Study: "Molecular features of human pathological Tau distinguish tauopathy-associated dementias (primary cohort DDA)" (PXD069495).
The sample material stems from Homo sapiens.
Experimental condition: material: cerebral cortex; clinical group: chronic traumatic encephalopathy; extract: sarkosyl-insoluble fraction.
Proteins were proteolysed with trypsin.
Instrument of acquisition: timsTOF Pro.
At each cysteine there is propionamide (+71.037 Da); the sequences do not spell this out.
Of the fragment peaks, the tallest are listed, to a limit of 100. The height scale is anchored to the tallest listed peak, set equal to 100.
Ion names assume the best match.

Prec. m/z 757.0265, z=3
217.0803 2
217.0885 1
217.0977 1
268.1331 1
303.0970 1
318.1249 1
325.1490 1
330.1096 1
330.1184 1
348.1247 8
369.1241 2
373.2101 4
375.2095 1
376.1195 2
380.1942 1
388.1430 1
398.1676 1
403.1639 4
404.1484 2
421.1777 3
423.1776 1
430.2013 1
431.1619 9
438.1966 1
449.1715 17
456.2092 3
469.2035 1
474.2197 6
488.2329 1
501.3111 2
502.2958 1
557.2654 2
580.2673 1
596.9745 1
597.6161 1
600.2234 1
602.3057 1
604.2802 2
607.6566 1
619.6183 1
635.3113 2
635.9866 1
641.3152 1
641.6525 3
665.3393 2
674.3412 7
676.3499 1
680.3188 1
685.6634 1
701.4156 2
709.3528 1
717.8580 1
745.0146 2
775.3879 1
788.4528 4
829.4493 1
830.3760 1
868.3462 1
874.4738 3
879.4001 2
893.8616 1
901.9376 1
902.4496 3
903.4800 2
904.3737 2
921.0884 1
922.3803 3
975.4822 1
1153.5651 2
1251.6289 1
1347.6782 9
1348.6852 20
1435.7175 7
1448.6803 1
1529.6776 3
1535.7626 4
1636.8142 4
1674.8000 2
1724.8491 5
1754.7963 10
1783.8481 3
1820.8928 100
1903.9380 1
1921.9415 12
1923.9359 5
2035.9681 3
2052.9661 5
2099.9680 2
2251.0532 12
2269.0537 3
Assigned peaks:
- 1820.8928: y17
- 449.1715: b4
- 1921.9415: y18
- 1347.6782: y12
- 431.1619: b4-H2O
- 348.1247: b3
- 674.3412: y12^2
- 474.2197: int. PSTTS
- 2052.9661: y19
- 1535.7626: y14
- 1636.8142: y15
- 788.4528: y7
- 373.2101: y3
- 2269.0537: p
- 902.4496: y17-NH3^2
- 2035.9681: y19-NH3
- 922.3803: b9
- 421.1777: a4
- 903.4800: y8
- 904.3737: b9-H2O
- 665.3393: y12-H2O^2
- 501.3111: y4
- 701.4156: y6
- 217.0803: b2
- 1153.5651: y10
- 717.8580: y13^2
- 641.3152: y18^3
- 901.9376: y17-H2O^2
- 330.1096: b3-H2O
- 709.3528: y13-NH3^2
- 1903.9380: y18-H2O
Potential peptides:
1) TDMTPSTTSPPSYDSVTKPEK, high
Modified residues: none
Calculated mass: 2268.0468 Da
Precursor error: +4.8 ppm
Matched intensity: 61%
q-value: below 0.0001
From protein: Sodium channel protein type 2 subunit alpha (SCN2A, Q99250)
Residues: 1963-1983
Organism: Homo sapiens
Precursor neutral mass: 2268.058 Da
Stretches of unproven order: T1-D2, P5-S6, S12-Y13, V16-T17, P19-K21